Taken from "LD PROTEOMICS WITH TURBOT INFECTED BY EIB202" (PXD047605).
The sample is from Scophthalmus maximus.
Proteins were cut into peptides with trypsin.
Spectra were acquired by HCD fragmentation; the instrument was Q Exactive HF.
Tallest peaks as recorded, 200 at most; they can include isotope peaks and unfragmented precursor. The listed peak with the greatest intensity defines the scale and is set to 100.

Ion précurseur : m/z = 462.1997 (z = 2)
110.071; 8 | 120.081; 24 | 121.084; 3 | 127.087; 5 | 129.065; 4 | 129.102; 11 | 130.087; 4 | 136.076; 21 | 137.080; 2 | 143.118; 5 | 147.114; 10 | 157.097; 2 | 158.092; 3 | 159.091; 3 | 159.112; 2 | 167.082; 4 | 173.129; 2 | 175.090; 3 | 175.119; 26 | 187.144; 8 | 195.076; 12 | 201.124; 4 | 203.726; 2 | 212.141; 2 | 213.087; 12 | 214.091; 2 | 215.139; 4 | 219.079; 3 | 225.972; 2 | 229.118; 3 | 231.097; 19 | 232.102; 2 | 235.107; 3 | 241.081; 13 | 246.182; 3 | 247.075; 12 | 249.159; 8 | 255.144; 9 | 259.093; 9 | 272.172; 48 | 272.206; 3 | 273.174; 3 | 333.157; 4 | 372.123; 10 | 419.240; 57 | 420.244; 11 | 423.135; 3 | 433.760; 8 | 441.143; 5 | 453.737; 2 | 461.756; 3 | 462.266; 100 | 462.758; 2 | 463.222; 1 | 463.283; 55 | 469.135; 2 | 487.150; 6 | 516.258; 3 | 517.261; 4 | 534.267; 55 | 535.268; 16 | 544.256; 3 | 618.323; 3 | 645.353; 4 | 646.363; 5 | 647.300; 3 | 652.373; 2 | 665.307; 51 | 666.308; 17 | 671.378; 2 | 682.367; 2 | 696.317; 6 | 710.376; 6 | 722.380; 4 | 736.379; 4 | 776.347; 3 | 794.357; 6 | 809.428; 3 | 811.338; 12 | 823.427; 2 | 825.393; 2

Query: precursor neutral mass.
Mass (neutral) 922.385 Da, computed as (m/z − 1.00728) × 2.

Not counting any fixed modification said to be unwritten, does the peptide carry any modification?
None to report.

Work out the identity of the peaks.
175.119,y(1) +R
272.172,y(2) +P
419.240,y(3) +F
534.267,y(4) +D
665.307,y(5) +M
333.157,y(5)^2
794.357,y(6) +E
259.093,b(2) +EE
158.092,y(1)-17
255.144,y(2)-17
516.258,y(4)-18
647.300,y(5)-18
241.081,b(2)-18
372.123,b(3)-18
487.150,b(4)-18
231.097,a(2)
219.079,int. MD-28
247.075,int. MD
120.081,imm. F
121.084,imm. F isotope
232.102,a(2) isotope
273.174,y(2) isotope
420.244,y(3) isotope
535.268,y(4) isotope
666.308,y(5) isotope

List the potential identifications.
{"EEMDFPR": "99%"}

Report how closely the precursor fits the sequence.
m/z (calc) = 462.2000; error = -0.7 ppm.

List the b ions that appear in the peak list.
b2.

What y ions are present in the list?
y1, y2, y3, y4, y5 and y6.